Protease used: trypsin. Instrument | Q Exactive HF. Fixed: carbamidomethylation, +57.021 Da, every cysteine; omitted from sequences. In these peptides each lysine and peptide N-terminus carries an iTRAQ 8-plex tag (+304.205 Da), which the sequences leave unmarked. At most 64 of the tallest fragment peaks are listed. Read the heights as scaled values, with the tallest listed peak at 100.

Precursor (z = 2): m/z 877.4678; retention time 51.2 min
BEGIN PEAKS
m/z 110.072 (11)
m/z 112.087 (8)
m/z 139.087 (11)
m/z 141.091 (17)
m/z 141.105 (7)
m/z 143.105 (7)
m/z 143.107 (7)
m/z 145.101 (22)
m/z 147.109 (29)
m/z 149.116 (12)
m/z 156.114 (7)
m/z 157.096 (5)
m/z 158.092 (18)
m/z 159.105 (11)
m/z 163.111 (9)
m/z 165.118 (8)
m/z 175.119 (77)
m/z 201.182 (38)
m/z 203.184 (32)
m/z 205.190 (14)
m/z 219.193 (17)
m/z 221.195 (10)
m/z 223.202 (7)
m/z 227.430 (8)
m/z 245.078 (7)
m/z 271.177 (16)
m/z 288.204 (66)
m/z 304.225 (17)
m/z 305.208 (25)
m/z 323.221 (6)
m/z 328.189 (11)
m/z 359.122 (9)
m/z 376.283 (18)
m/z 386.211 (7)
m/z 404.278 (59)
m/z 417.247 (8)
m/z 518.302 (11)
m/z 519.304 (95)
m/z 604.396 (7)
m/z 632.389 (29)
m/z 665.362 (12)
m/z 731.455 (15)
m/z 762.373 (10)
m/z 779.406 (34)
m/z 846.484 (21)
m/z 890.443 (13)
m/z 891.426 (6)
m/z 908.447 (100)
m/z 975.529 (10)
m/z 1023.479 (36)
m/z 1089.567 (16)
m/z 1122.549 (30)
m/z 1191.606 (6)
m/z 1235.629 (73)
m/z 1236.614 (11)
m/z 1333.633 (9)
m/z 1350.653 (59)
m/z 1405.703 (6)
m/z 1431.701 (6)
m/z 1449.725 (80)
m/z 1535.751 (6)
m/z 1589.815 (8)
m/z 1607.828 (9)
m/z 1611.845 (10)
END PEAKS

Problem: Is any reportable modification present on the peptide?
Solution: Modifications to report: none.

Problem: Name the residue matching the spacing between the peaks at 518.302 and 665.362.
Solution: Peak-to-peak difference 147.060; matches phenylalanine (F), residue mass 147.068.

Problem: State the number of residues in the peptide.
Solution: The peptide is 12 residues long.

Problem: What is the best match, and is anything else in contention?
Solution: VDLVDENFTELR - 0.99

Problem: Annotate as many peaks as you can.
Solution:
175.12,y1
288.20,y2
417.25,y3
518.30,y4
665.36,y5
779.41,y6
908.45,y7
1023.48,y8
1122.55,y9
1235.63,y10
1350.65,y11
404.28,b1
519.30,b2
632.39,b3
731.46,b4
846.48,b5
975.53,b6
1089.57,b7
158.09,y1-NH3
271.18,y2-NH3
762.37,y6-NH3
890.44,y7-H2O
891.43,y7-NH3
1333.63,y11-NH3
1449.73,b10-NH3
376.28,a1
604.40,a3
245.08,int DE
328.19,int DLV
359.12,int DEN
112.09,imm(R-NH3)

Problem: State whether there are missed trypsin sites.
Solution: No missed cleavages.

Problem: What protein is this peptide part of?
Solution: Ubiquitin-conjugating enzyme E2 K (hip2, A9LM11), residues 29 to 40 (not unique: other genes encoding it, 2).

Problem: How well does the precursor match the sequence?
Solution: The computed m/z is 877.4673; the error is therefore +0.5 ppm.

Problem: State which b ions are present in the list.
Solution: b1, b2, b3, b4, b5, b6 and b7.